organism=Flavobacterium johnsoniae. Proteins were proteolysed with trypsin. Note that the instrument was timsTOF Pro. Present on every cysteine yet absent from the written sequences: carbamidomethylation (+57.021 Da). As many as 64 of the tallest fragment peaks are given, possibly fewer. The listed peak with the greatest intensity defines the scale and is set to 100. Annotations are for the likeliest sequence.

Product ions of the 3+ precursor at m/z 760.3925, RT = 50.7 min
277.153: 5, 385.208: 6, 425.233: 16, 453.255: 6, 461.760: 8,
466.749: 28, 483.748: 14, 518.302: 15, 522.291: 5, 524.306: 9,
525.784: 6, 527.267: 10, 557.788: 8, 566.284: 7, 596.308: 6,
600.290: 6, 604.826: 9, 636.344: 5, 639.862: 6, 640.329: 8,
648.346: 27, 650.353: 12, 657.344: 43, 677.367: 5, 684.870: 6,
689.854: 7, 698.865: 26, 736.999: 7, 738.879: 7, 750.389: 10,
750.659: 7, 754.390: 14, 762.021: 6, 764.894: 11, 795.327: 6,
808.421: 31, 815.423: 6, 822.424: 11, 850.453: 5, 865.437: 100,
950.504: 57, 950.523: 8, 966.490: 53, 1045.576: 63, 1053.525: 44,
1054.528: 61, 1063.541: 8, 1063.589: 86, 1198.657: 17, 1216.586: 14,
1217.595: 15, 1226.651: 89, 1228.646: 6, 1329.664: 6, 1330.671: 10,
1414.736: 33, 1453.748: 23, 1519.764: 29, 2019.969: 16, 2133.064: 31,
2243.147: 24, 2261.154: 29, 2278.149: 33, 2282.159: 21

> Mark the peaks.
{"865.44": "y8", "1226.65": "b10", "1063.59": "b9", "1045.58": "b9-H2O", "950.50": "b8", "966.49": "y9", "1053.53": "y10", "657.34": "b11 2+", "1414.74": "b12", "2133.06": "b19", "808.42": "y7", "466.75": "b8-H2O 2+", "648.35": "b11-H2O 2+", "698.87": "b12-H2O 2+", "1453.75": "b13-H2O", "1198.66": "a10", "2019.97": "b18", "425.23": "b7 2+", "1217.60": "y11 13C", "1216.59": "y11", "483.75": "y9 2+", "754.39": "p-H2O 3+", "650.35": "y5", "764.89": "b14 2+", "822.42": "y15 2+", "750.39": "b6", "527.27": "y10 2+", "1330.67": "y12 13C", "604.83": "b10-H2O 2+", "815.42": "b15 2+", "1329.66": "y12", "600.29": "y11-NH3 2+", "636.34": "b5", "277.15": "LY internal", "522.29": "y4"}

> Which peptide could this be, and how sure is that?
{"KLHEQNVTLYSTGGTQDFIK": "99%"}

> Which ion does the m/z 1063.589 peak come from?
It is b9 at m/z 1063.589: the first 9 residues (KLHEQNVTL), charge 1+.

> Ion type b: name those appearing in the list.
b5, b6, b7, b8, b9, b10, b11, b12, b14, b15, b18 and b19.

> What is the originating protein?
Bifunctional purine biosynthesis protein PurH (purH, A0A1M5GMY3), residues 35 to 54.